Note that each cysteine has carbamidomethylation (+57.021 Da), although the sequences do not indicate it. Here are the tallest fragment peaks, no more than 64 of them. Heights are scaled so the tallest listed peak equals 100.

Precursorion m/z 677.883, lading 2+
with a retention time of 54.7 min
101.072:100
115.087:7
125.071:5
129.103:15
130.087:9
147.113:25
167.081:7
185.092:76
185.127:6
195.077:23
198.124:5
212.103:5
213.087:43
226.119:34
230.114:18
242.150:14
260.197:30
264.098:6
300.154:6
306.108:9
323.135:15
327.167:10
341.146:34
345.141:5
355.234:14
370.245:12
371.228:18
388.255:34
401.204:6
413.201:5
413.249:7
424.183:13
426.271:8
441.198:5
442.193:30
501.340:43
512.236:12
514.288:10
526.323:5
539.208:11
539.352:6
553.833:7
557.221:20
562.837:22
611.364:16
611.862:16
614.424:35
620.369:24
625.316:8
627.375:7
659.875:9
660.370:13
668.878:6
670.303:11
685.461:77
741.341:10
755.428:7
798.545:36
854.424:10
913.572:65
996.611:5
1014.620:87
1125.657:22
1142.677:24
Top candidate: DPQTDIALLQLK - 99%
PTMs: none; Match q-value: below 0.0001; Protein match: peptidase Do (GPY51_09035, A0A6L9JHY0); Protein positions: 138-149; Species: Photorhabdus laumondii; Observed mass: 1353.751 Da
Labelled peaks:
mz,ion
147.113,y1 +K
260.197,y2 +L
388.255,y3 +Q
501.340,y4 +L
614.424,y5 +L
685.461,y6 +A
798.545,y7 +I
913.572,y8 +D
1014.620,y9 +T
1142.677,y10 +Q
620.369,y11(2+) +P
213.087,b2 +DP
341.146,b3 +Q
442.193,b4 +T
557.221,b5 +D
670.303,b6 +I
741.341,b7 +A
854.424,b8 +L
129.103,y1-H2O
130.087,y1-NH3
370.245,y3-H2O
371.228,y3-NH3
996.611,y9-H2O
1125.657,y10-NH3
562.837,y10-H2O(2+)
611.364,y11-H2O(2+)
195.077,b2-H2O
323.135,b3-H2O
424.183,b4-H2O
539.208,b5-H2O
185.092,a2
668.878,parent-H2O(2+)
185.127,internal-IA
198.124,internal-PQ-CO
212.103,internal-QT-H2O
226.119,internal-PQ
230.114,internal-QT
242.150,internal-LQ
300.154,internal-DIA
327.167,internal-PQT
345.141,internal-QTD
355.234,internal-LLQ
401.204,internal-TDIA
426.271,internal-ALLQ
101.072,imm. Q
611.862,y11-H2O(2+) M+1

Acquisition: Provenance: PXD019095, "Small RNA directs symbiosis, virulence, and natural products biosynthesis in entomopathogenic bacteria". The sample originates from Photorhabdus laumondii. The digesting enzyme was trypsin. For these measurements the instrument was Q Exactive.